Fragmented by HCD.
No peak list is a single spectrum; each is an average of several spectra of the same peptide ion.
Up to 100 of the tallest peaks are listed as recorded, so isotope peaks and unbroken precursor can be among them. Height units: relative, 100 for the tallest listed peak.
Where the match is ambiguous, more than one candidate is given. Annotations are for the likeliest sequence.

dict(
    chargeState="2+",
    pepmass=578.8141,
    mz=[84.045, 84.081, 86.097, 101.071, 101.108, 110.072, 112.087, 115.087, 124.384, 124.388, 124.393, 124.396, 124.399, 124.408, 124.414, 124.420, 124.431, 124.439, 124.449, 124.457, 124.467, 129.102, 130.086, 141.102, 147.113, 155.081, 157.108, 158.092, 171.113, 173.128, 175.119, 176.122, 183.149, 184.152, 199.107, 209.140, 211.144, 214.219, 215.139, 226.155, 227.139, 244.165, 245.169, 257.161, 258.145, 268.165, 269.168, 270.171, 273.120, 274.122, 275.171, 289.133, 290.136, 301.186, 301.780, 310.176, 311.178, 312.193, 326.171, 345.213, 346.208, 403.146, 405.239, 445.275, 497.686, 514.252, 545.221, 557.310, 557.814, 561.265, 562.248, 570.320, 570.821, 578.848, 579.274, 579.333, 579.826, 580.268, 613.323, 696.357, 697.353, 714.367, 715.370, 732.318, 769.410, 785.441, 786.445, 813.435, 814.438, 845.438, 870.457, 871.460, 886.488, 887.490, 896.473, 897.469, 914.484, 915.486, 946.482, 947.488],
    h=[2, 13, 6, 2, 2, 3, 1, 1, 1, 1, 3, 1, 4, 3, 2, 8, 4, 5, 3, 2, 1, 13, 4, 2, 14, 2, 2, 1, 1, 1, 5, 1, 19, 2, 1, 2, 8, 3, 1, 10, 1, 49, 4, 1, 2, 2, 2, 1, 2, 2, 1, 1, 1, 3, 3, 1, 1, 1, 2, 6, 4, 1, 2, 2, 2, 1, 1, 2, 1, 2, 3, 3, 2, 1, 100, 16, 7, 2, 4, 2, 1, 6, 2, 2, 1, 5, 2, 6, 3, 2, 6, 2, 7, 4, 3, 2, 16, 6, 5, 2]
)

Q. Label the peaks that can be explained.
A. a2 183.149, y1 147.113, y1-H2O 129.102, immonium K-NH3 84.081, b2 211.144, immonium L/I 86.097, y9 946.482, y3 346.208, y1-NH3 130.086, immonium K 101.108, immonium Q 101.071, y4 445.275, y8 845.438, a2 isotope 184.152, y2-NH3 258.145, y9 isotope 947.488, immonium E-H2O 84.045, int. TGED 403.146, y2 275.171, y2-H2O 257.161, b3 312.193

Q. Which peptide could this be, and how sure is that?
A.
  PLTGEDVVAQK [99%]

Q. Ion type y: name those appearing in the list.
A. y1, y2, y3, y4, y8 and y9.

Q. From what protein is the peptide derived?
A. Enterobactin synthase component F (entF, P11454), residues 632 to 642.

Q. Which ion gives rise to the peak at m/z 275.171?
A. m/z: 275.171 | Ion: y2 | Description: the last 2 residues (QK), charge 1+

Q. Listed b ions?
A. b2 and b3.